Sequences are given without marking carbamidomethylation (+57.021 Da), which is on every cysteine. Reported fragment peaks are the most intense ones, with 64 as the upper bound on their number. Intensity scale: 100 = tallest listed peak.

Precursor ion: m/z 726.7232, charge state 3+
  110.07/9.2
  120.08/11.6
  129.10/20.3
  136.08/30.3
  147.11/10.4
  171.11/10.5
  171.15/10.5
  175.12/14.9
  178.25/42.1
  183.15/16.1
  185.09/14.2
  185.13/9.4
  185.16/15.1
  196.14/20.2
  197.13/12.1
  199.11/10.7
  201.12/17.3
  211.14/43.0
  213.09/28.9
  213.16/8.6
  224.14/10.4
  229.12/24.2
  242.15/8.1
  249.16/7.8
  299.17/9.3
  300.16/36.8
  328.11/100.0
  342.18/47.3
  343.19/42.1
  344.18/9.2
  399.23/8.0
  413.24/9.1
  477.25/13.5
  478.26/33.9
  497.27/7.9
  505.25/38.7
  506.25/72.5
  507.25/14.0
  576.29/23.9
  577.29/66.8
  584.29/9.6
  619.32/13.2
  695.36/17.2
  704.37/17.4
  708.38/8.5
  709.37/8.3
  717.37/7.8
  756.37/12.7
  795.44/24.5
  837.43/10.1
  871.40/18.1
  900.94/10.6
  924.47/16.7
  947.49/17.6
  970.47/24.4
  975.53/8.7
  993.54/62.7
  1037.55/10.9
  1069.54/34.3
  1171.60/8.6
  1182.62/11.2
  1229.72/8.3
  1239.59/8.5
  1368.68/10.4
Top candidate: VEALVAAGVDAIVVDTAHGQSR 50%; VEALVAAGVDALVVDTAHGQSR 50%
The sequence fits with Ile and with Leu.
Peaks accounted for, assuming the first:
110.07 → immonium H
175.12 → y1
201.12 → a2
229.12 → b2
300.16 → b3
413.24 → b4
584.29 → y5
756.37 → y7
871.40 → y8
970.47 → y9
975.53 → y20 2+
1069.54 → y10
1182.62 → y11
1368.68 → y13

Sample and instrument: The sample comes from Moorella thermoacetica ATCC 39073. Proteins extracted with 1% SDS and 8 M urea, sonicated, trypsin digested, C18 spin column cleanup; EASY-nano-LC 1200 coupled to Orbitrap Fusion Lumos, DDA, label-free. Recorded for this sample: strain: ATCC 39073. The digestion used trypsin. Instrument used: Orbitrap Fusion Lumos. Fragmentation used: HCD.